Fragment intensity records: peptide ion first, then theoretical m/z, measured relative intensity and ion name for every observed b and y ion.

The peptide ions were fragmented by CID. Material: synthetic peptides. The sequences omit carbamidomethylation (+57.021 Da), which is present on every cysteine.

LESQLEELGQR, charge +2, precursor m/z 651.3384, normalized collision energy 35
picco 1188.59: 20 [y10]
picco 1127.56: 110 [b10]
picco 1059.54: 819 [y9]
picco 999.50: 100 [b9]
picco 972.51: 170 [y8]
picco 942.48: 380 [b8]
picco 844.45: 619 [y7]
picco 829.39: 190 [b7]
picco 731.37: 999 [y6]
picco 700.35: 210 [b6]
picco 602.33: 579 [y5]
picco 594.80: 60 [y10²⁺]
picco 571.31: 300 [b5]
picco 530.28: 619 [y9²⁺]
picco 486.76: 30 [y8²⁺]
picco 473.28: 420 [y4]
picco 458.22: 150 [b4]
picco 360.20: 679 [y3]
picco 330.17: 60 [b3]
picco 303.18: 90 [y2]
picco 301.67: 20 [y5²⁺]
picco 243.13: 200 [b2]

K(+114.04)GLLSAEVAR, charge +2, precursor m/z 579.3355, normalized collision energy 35
picco 983.55: 60 [b9]
picco 915.53: 140 [y9]
picco 912.51: 80 [b8]
picco 858.50: 370 [y8]
picco 813.45: 90 [b7]
picco 745.42: 829 [y7]
picco 684.40: 80 [b6]
picco 632.34: 999 [y6]
picco 613.37: 150 [b5]
picco 545.30: 280 [y5]
picco 526.33: 599 [b4]
picco 474.27: 140 [y4]
picco 458.27: 10 [y9²⁺]
picco 456.76: 10 [b8²⁺]
picco 413.25: 599 [b3]
picco 345.22: 140 [y3]
picco 300.17: 150 [b2]
picco 246.16: 80 [y2]
picco 175.12: 30 [y1]

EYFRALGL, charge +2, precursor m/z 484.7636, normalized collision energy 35
picco 837.43: 80 [b7]
picco 780.40: 220 [b6]
picco 676.41: 180 [y6]
picco 667.32: 20 [b5]
picco 596.28: 20 [b4]
picco 529.35: 160 [y5]
picco 440.18: 40 [b3]
picco 420.24: 40 [y7²⁺]
picco 419.22: 200 [b7²⁺]
picco 390.71: 20 [b6²⁺]
picco 373.24: 60 [y4]
picco 302.21: 120 [y3]
picco 293.11: 60 [b2]
picco 265.18: 60 [y5²⁺]
picco 189.12: 999 [y2]

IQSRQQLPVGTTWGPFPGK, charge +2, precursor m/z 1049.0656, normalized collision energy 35
picco 1855.98: 10 [y17]
picco 1796.94: 380 [b16]
picco 1768.95: 60 [y16]
picco 1649.88: 20 [b15]
picco 1612.85: 20 [y15]
picco 1552.82: 210 [b14]
picco 1495.80: 370 [b13]
picco 1484.79: 40 [y14]
picco 1356.73: 120 [y13]
picco 1309.72: 140 [b12]
picco 1243.65: 929 [y12]
picco 1208.67: 150 [b11]
picco 1146.59: 30 [y11]
picco 1107.63: 100 [b10]
picco 992.52: 40 [y18²⁺]
picco 990.50: 70 [y9]
picco 976.01: 40 [b18²⁺]
picco 951.54: 50 [b8]
picco 947.50: 10 [b17²⁺]
picco 928.49: 120 [y17²⁺]
picco 898.98: 30 [b16²⁺]
picco 889.46: 190 [y8]
picco 884.98: 70 [y16²⁺]
picco 854.48: 999 [b7]
picco 825.44: 30 [b15²⁺]
picco 788.41: 200 [y7]
picco 776.92: 10 [b14²⁺]
picco 742.90: 50 [y14²⁺]
picco 741.40: 160 [b6]
picco 613.34: 40 [b5]
picco 604.84: 10 [b11²⁺]
picco 602.33: 280 [y6]
picco 545.31: 70 [y5]
picco 485.28: 60 [b4]
picco 448.26: 20 [y4]
picco 301.19: 90 [y3]

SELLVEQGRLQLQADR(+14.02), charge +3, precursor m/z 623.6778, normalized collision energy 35
picco 1253.68: 20 [b11]
picco 1125.63: 20 [b10]
picco 1012.54: 40 [b9]
picco 857.48: 80 [y7]
picco 856.44: 40 [b8]
picco 840.95: 20 [b15²⁺]
picco 826.98: 559 [y14²⁺]
picco 799.42: 90 [b7]
picco 783.44: 40 [b14²⁺]
picco 770.43: 500 [y13²⁺]
picco 747.92: 110 [b13²⁺]
picco 744.40: 70 [y6]
picco 713.89: 999 [y12²⁺]
picco 683.89: 200 [b12²⁺]
picco 671.36: 80 [b6]
picco 664.36: 939 [y11²⁺]
picco 616.34: 120 [y5]
picco 599.84: 200 [y10²⁺]
picco 563.32: 50 [b10²⁺]
picco 542.32: 220 [b5]
picco 535.81: 350 [y9²⁺]
picco 507.30: 260 [y8²⁺]
picco 503.26: 130 [y4]
picco 443.25: 190 [b4]
picco 429.25: 40 [y7²⁺]
picco 375.20: 50 [y3]
picco 330.17: 200 [b3]
picco 308.67: 20 [y5²⁺]
picco 304.16: 10 [y2]
picco 217.08: 110 [b2]
picco 189.13: 30 [y1]

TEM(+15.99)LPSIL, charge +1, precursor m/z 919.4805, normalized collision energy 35
picco 788.39: 999 [b7]
picco 689.39: 120 [y6]
picco 675.30: 50 [b6]
picco 588.27: 20 [b5]
picco 542.35: 60 [y5]
picco 491.22: 80 [b4]
picco 429.27: 310 [y4]
picco 378.13: 40 [b3]

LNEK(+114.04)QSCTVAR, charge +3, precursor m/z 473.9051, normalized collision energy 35
picco 974.44: 20 [b7]
picco 821.39: 40 [y7]
picco 814.41: 30 [b6]
picco 727.37: 110 [b5]
picco 693.33: 230 [y6]
picco 653.81: 509 [y10²⁺]
picco 623.30: 80 [b10²⁺]
picco 606.30: 310 [y5]
picco 599.31: 280 [b4]
picco 596.79: 999 [y9²⁺]
picco 587.78: 849 [b9²⁺]
picco 538.25: 100 [b8²⁺]
picco 532.27: 300 [y8²⁺]
picco 487.72: 110 [b7²⁺]
picco 446.27: 739 [y4]
picco 411.20: 220 [y7²⁺]
picco 407.71: 240 [b6²⁺]
picco 364.19: 200 [b5²⁺]
picco 357.18: 130 [b3]
picco 347.17: 220 [y6²⁺]
picco 345.22: 240 [y3]
picco 303.66: 80 [y5²⁺]
picco 300.16: 50 [b4²⁺]
picco 246.16: 130 [y2]
picco 228.13: 170 [b2]
picco 223.64: 20 [y4²⁺]
picco 175.12: 40 [y1]
picco 173.12: 20 [y3²⁺]

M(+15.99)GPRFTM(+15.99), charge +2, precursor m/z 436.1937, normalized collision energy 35
picco 724.34: 140 [y6]
picco 706.33: 999 [b6]
picco 667.32: 440 [y5]
picco 605.29: 350 [b5]
picco 570.27: 120 [y4]
picco 458.22: 190 [b4]
picco 414.17: 410 [y3]
picco 362.68: 130 [y6²⁺]
picco 353.67: 170 [b6²⁺]
picco 334.17: 130 [y5²⁺]
picco 303.15: 20 [b5²⁺]
picco 302.12: 30 [b3]
picco 285.64: 10 [y4²⁺]
picco 267.10: 330 [y2]
picco 205.06: 150 [b2]
picco 166.05: 729 [y1]

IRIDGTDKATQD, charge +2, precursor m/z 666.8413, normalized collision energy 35
picco 1071.58: 166 [b10]
picco 1063.49: 83 [y10]
picco 970.53: 444 [b9]
picco 950.41: 333 [y9]
picco 899.49: 472 [b8]
picco 835.38: 611 [y8]
picco 771.40: 694 [b7]
picco 677.31: 55 [y6]
picco 656.37: 166 [b6]
picco 610.30: 500 [y11²⁺]
picco 600.32: 666 [b11²⁺]
picco 562.28: 361 [y5]
picco 555.32: 139 [b5]
picco 536.29: 278 [b10²⁺]
picco 532.25: 83 [y10²⁺]
picco 498.30: 999 [b4]
picco 485.77: 194 [b9²⁺]
picco 475.71: 28 [y9²⁺]
picco 450.25: 28 [b8²⁺]
picco 434.19: 55 [y4]
picco 383.28: 83 [b3]
picco 363.15: 111 [y3]
picco 270.19: 111 [b2]
picco 262.10: 111 [y2]

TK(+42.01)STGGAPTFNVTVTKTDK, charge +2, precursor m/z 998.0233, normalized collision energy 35
picco 1848.93: 10 [b18]
picco 1733.91: 10 [b17]
picco 1723.89: 110 [y17]
picco 1636.85: 50 [y16]
picco 1632.86: 30 [b16]
picco 1535.81: 120 [y15]
picco 1504.76: 10 [b15]
picco 1478.78: 80 [y14]
picco 1421.76: 90 [y13]
picco 1403.72: 60 [b14]
picco 1350.73: 999 [y12]
picco 1253.67: 50 [y11]
picco 1203.60: 60 [b12]
picco 1152.63: 80 [y10]
picco 1104.53: 10 [b11]
picco 1005.56: 40 [y9]
picco 990.49: 110 [b10]
picco 947.50: 40 [y18²⁺]
picco 924.97: 110 [b18²⁺]
picco 891.51: 100 [y8]
picco 867.46: 30 [b17²⁺]
picco 862.45: 270 [y17²⁺]
picco 843.42: 20 [b9]
picco 818.93: 80 [y16²⁺]
picco 792.45: 190 [y7]
picco 768.41: 30 [y15²⁺]
picco 752.89: 10 [b15²⁺]
picco 742.37: 20 [b8]
picco 739.90: 10 [y14²⁺]
picco 711.39: 20 [y13²⁺]
picco 691.40: 60 [y6]
picco 675.87: 60 [y12²⁺]
picco 645.32: 80 [b7]
picco 627.34: 100 [y11²⁺]
picco 592.33: 220 [y5]
picco 576.82: 10 [y10²⁺]
picco 574.28: 60 [b6]
picco 491.28: 40 [y4]
picco 460.24: 20 [b4]
picco 422.21: 50 [b9²⁺]
picco 363.19: 70 [y3]
picco 359.19: 60 [b3]